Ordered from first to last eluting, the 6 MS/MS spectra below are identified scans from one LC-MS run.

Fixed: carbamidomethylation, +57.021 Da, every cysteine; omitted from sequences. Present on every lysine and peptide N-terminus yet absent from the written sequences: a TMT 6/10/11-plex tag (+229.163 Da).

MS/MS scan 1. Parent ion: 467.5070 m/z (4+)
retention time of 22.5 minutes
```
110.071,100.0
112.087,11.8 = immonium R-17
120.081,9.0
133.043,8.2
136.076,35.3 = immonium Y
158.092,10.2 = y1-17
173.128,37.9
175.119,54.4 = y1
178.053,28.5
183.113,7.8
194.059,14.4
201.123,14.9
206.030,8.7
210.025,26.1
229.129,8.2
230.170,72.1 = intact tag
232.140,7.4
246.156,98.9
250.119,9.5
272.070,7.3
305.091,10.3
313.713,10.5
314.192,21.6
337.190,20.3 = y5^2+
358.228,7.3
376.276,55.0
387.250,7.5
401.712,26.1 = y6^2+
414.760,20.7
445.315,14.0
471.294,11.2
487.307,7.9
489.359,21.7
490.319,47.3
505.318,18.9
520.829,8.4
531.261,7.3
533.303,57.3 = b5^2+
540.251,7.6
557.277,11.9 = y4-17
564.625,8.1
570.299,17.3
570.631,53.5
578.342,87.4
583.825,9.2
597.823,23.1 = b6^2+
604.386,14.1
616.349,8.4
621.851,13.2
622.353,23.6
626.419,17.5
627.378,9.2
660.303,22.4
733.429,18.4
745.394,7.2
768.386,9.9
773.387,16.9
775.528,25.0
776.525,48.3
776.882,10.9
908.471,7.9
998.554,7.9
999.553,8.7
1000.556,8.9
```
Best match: YKAEDEVQRDR [90%]
Mods: only the fixed ones | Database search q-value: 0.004

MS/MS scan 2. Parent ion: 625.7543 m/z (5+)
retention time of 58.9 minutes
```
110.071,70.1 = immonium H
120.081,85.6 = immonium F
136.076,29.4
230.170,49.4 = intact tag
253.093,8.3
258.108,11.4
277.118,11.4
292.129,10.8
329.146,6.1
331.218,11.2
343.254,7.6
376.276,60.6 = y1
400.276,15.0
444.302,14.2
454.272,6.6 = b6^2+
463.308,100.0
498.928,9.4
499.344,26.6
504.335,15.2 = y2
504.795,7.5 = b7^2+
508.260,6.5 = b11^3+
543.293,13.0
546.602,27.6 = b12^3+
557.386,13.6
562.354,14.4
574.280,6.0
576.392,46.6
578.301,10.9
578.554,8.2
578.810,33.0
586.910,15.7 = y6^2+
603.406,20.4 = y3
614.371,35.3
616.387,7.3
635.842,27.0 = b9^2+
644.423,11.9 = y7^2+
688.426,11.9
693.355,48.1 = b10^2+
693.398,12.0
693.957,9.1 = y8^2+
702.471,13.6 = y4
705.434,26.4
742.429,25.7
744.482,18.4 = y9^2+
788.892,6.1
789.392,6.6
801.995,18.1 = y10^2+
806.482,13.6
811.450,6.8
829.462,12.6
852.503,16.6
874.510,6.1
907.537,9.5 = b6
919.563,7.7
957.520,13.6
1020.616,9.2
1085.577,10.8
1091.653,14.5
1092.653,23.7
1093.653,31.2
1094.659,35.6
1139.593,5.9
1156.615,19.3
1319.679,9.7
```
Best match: RGFAFVTFDDHDTVDKIVVQK [99%]
Mods: only the fixed ones | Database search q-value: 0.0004

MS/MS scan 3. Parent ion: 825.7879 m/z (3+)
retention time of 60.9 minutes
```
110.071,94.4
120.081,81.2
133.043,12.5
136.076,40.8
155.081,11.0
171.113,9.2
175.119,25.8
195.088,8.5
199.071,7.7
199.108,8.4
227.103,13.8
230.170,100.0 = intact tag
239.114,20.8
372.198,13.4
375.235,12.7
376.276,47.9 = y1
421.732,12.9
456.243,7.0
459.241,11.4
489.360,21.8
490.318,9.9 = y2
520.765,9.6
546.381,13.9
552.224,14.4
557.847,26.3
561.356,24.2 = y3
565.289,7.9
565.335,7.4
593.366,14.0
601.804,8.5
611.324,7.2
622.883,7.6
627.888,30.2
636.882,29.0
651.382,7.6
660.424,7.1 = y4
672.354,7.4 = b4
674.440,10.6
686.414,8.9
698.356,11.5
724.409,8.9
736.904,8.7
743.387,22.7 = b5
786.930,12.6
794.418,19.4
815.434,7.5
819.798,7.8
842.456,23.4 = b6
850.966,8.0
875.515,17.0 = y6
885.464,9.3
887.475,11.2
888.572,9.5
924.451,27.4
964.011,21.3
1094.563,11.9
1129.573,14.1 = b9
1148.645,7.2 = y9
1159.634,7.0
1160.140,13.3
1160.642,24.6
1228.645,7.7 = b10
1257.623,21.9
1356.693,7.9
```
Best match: EQANAVSEAVVSSVNTVANK [99%]
Mods: only the fixed ones | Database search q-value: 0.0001

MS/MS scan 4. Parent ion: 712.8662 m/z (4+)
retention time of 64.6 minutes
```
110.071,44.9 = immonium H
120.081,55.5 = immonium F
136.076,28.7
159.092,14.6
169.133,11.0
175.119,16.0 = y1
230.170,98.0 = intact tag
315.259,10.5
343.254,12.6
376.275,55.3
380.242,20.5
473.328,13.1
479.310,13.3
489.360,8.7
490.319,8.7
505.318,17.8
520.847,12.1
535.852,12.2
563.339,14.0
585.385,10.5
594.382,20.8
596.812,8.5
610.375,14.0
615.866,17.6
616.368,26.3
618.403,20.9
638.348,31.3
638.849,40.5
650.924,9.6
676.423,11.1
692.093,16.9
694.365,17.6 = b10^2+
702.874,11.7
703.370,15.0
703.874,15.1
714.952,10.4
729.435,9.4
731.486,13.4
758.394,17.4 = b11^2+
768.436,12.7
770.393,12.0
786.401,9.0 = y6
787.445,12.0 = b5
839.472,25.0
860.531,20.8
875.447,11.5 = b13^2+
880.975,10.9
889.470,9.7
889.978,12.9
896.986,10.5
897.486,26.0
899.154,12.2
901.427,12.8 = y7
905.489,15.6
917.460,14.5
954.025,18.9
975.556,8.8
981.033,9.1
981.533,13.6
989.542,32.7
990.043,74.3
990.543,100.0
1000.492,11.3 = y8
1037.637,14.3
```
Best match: TILDDLRTDDQFSVVDFNHNVR [90%]
Mods: only the fixed ones | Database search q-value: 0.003

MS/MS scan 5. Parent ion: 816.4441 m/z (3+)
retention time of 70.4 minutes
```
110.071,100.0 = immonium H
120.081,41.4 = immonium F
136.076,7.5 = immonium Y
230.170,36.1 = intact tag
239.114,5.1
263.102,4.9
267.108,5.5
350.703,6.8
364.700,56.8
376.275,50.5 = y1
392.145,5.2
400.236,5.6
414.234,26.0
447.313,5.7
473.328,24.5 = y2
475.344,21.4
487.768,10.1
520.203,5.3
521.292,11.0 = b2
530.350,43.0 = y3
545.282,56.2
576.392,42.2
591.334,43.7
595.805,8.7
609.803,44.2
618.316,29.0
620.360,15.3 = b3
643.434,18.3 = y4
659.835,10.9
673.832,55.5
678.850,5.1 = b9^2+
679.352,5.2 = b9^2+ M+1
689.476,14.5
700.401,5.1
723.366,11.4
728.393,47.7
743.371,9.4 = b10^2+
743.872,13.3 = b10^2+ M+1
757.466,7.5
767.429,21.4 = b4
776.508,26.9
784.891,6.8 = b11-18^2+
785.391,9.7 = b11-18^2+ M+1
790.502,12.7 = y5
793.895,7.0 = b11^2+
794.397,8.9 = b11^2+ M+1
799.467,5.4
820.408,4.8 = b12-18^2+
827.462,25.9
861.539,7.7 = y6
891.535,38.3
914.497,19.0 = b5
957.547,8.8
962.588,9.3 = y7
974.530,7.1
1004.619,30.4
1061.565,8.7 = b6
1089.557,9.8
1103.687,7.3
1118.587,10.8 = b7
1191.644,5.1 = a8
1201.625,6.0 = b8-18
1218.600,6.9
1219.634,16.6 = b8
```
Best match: YQVFFFGTHETAFLGPK [99%]
Mods: only the fixed ones | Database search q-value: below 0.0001

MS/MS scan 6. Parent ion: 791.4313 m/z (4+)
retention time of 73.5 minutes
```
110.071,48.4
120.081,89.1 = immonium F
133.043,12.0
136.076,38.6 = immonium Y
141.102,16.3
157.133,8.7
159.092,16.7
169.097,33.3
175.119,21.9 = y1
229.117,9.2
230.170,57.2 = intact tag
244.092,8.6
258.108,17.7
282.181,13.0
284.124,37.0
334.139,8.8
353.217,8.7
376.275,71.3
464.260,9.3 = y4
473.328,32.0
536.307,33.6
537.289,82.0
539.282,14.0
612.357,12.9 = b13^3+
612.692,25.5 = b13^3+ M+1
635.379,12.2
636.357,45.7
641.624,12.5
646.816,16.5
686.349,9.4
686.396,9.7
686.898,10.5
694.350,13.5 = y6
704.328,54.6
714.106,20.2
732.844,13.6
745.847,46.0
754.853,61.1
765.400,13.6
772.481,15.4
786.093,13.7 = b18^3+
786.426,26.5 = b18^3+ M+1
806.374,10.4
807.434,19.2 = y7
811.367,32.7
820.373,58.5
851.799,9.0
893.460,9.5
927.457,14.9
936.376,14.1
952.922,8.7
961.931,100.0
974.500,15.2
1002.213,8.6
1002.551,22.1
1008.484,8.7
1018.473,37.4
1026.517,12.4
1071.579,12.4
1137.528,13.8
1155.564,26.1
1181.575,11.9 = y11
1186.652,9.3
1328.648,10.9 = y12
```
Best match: RTPFGAYGGLLKDFSATDLTEFAAR [90%]
Mods: only the fixed ones | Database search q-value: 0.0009

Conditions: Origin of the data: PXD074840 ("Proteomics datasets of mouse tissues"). The biological material was derived from Mus musculus. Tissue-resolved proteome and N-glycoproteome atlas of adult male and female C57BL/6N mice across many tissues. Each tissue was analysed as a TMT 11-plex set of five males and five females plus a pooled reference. Sample conditions: strain: C57BL/6N; sex: male and female mixed in TMT set. Enzyme: trypsin. Recorded with HCD fragmentation (instrument: Orbitrap Exploris 240).